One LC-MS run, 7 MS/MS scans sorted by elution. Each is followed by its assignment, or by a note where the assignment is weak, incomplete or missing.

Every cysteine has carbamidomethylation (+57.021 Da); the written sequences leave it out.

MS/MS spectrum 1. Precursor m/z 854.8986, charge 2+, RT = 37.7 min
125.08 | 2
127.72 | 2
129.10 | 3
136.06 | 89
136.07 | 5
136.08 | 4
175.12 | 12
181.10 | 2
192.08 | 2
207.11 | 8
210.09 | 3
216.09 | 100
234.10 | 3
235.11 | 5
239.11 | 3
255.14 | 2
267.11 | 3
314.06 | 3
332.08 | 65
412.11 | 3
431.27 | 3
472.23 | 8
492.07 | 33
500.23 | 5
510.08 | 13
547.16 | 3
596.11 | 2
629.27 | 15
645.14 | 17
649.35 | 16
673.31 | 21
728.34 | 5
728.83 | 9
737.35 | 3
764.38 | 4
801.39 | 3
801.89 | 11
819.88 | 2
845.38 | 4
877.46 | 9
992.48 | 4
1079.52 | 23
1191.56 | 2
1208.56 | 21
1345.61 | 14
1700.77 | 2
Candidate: AYQHESDLDSMQKR as its M+1 isotope (0.99)
Order not fixed by the main ion series: A1-Y2, S10-M11, Q12-K13
Identified fragments: 1079.52 = y9, 1208.56 = y10, 673.31 = y11++, 649.35 = y5, 629.27 = b5, 1345.61 = y11, 175.12 = y1, 728.83 = y12-NH3++, 877.46 = y7, 472.23 = a4, 207.11 = a2, 728.34 = y12-H2O++, 235.11 = b2, 500.23 = b4, 136.08 = imm Y, 845.38 = parent-H2O++, 992.48 = y8, 764.38 = y6, 737.35 = y12++, 431.27 = y3

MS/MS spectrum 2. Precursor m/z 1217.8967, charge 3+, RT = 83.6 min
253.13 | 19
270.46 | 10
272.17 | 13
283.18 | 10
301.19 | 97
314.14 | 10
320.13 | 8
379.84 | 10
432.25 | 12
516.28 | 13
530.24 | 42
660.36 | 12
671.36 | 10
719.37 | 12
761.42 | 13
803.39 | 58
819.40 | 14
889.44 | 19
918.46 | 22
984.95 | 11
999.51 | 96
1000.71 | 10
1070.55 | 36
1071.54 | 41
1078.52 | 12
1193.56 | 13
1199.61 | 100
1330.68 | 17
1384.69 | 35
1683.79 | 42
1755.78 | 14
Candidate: YKDGNLQVCN(deam)GNEYVNVGGNAGQEAPVGTETNPGK (0.70); or YKDGNLQVCNGN(deam)EYVNVGGNAGQEAPVGTETNPGK (0.20)
Identified fragments (top candidate): 1199.61 = y12, 301.19 = y3, 999.51 = y10, 803.39 = y8, 1683.79 = y18, 1070.55 = y11, 1384.69 = y14, 918.46 = b8, 819.40 = b7, 1755.78 = b15, 516.28 = y5, 1078.52 = b9, 719.37 = y15-H2O++, 984.95 = b17++, 283.18 = y3-H2O

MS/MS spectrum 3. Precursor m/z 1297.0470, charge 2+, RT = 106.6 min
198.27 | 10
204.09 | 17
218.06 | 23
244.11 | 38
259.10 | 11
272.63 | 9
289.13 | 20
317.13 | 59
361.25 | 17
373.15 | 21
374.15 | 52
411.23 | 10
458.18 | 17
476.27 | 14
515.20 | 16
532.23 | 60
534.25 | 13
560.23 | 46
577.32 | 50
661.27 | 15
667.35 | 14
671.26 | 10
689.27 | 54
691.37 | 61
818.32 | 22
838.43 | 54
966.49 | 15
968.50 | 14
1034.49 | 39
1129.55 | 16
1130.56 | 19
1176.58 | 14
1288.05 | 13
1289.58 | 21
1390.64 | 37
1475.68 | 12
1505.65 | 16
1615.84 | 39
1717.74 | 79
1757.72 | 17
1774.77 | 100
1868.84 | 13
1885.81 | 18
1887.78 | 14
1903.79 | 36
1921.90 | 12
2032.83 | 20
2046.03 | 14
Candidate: CGVGWEEGPDDTCYQFNTDTLK as its M+1 isotope (0.99)
Order not fixed by the main ion series: C1-G2, P9-D10, T20-K22
Identified fragments: 1774.77 = y15, 1717.74 = y14, 691.37 = y6, 532.23 = a5, 317.13 = b3, 838.43 = y7, 689.27 = b6, 374.15 = b4, 577.32 = y5, 560.23 = b5, 244.11 = internal GW, 1390.64 = y11, 1903.79 = y16, 218.06 = b2, 818.32 = b7, 1289.58 = y10, 373.15 = internal GWE, 289.13 = a3, 2032.83 = y17, 1130.56 = y9 iso1, 1885.81 = y16-H2O, 361.25 = y3, 1757.72 = y15-NH3, 1129.55 = y9, 1505.65 = y12, 966.49 = y8, 661.27 = a6, 476.27 = y4, 671.26 = b6-H2O

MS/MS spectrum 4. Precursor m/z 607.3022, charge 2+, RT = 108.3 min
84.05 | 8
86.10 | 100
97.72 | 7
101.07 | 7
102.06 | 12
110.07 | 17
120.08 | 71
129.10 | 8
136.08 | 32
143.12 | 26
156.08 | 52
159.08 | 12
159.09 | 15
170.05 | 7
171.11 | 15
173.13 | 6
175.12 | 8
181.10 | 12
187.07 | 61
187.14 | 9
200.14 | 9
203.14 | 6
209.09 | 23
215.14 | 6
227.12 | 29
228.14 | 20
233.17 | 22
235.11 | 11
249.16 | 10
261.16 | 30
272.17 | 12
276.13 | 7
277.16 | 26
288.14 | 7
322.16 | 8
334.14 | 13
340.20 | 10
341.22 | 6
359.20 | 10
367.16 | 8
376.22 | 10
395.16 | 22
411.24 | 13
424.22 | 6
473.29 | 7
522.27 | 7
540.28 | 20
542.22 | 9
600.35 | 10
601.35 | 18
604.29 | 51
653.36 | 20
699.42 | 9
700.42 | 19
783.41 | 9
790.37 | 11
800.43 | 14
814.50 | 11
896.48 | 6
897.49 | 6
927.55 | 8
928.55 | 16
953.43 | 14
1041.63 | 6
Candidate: EPGEFLEALAH as its M+1 isotope (0.99)
Order not fixed by the main ion series: E1-E4
Identified fragments: 86.10 = imm L/I, 120.08 = imm F, 156.08 = y1, 227.12 = y2, 209.09 = b2-H2O, 395.16 = b4-H2O, 540.28 = y5, 653.36 = y6, 110.07 = imm H, 800.43 = y7, 411.24 = y4, 334.14 = internal GEF, 102.06 = a1, 340.20 = y3, 84.05 = imm E-H2O, 522.27 = y5-H2O

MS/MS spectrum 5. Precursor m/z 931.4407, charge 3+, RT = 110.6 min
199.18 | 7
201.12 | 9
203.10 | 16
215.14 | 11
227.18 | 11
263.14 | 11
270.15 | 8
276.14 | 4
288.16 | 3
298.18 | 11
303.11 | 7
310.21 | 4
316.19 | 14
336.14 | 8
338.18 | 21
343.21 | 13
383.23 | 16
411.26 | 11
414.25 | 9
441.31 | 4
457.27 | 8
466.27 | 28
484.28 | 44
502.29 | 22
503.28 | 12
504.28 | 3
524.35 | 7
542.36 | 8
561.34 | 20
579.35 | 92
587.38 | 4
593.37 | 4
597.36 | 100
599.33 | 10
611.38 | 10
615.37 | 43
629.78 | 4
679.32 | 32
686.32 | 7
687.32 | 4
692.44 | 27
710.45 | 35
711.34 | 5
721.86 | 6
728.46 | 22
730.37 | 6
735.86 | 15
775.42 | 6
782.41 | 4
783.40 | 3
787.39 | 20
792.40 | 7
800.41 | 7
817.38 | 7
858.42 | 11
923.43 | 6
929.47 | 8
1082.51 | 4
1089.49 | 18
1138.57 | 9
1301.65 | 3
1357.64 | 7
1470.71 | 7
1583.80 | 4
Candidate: AGISPEQVQEVYMGN(deam)VCAAGMGQAPAR (0.55); or AGISPEQVQEVYMGNVCAAGMGQAPAR as its M+1 isotope (0.30)
A deamidated peptide is hard to tell from a heavier isotope of the unmodified one.
Identified fragments (top candidate): 787.39 = y8, 1089.49 = y11, 343.21 = y3, 263.14 = y5-NH3++, 858.42 = y9, 599.33 = y6, 414.25 = y4, 1138.57 = b11, 929.47 = y10, 730.37 = y7, 782.41 = b8, 1301.65 = b12

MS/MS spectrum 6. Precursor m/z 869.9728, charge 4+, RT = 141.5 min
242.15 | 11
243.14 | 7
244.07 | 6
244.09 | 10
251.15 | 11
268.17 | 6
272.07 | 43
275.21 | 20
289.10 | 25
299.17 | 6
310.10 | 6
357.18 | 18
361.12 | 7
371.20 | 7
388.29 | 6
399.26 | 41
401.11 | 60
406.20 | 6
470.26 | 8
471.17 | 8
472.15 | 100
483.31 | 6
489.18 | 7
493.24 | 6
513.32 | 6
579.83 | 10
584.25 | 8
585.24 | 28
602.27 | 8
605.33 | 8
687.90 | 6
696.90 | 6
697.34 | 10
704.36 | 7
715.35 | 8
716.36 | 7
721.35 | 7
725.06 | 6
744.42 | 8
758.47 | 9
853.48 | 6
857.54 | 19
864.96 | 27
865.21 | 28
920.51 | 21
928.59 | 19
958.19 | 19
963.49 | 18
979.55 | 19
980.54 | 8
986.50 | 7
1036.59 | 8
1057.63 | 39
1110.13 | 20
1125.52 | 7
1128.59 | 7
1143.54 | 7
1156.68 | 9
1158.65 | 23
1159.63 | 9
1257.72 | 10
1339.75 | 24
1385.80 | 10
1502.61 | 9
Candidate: QCEALLGQQDLFLSKEEVGATVEAVQELIKK as its M+3 isotope (0.90)
Order not fixed by the main ion series: Q1-C2, E3-A4, G7-L13, S14-V18, G19-A20, Q26-L28
Identified fragments: 472.15 = b4-NH3, 401.11 = b3-NH3, 272.07 = b2-NH3, 1057.63 = y9, 865.21 = parent-NH3++++ iso1, 585.24 = b5-NH3, 864.96 = parent-NH3++++, 289.10 = b2, 920.51 = y25+++, 275.21 = y2, 979.55 = y18++, 857.54 = y7, 928.59 = y8, 958.19 = y26+++, 357.18 = internal QDL, 697.34 = b6-H2O, 1257.72 = y11, 1385.80 = y13, 244.09 = internal QD, 1156.68 = y10, 758.47 = y6, 715.35 = b6, 602.27 = b5, 471.17 = b4-H2O, 584.25 = b5-H2O, 470.26 = internal VQEL, 361.12 = internal CEA, 1125.52 = b10-H2O, 243.14 = internal EL, 489.18 = b4, 299.17 = internal LGQ, 388.29 = y3

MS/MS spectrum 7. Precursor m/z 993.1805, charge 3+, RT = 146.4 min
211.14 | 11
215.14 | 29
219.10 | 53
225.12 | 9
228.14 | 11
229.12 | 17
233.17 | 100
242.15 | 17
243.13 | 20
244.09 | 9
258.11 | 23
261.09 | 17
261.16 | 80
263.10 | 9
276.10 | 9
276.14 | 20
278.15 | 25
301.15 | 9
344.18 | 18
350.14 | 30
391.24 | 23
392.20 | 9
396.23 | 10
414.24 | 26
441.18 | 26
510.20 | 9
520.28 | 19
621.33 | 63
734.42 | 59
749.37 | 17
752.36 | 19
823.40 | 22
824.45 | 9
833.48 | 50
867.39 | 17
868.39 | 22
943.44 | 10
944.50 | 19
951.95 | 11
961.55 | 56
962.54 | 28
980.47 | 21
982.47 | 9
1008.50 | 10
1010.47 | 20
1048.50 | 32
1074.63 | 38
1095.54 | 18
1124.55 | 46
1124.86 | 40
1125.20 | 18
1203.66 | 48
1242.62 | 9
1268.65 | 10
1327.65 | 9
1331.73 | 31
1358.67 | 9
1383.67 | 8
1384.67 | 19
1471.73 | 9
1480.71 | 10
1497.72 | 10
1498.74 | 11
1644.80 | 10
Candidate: FLMEQGVHLNVDNFQELQVITELMK as its M+2 isotope (0.95)
Order not fixed by the main ion series: F1-L2, E4-V11, D12-N13, M24-K25
Identified fragments: 233.17 = a2, 261.16 = b2, 621.33 = y5, 734.42 = y6, 961.55 = y8, 833.48 = y7, 1203.66 = y10, 1074.63 = y9, 1331.73 = y11, 215.14 = internal IT, 278.15 = y2, 391.24 = y3, 258.11 = internal EQ, 276.14 = internal FQ, 243.13 = internal EL, 520.28 = y4, 344.18 = internal ITE, 749.37 = b13++, 261.09 = internal ME, 242.15 = internal LQ, 228.14 = internal LN, 1497.72 = b13, 1268.65 = b11, 1644.80 = b14, 225.12 = internal EL-H2O, 392.20 = b3

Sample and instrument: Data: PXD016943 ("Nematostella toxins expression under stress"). The material is from Nematostella vectensis. The sample: material: whole polyps (3 females pooled); strain: North Carolina population; treatment: control (20 °C, normal conditions). The proteins had been digested by trypsin. Tandem mass spectra were obtained on Q Exactive by means of HCD fragmentation.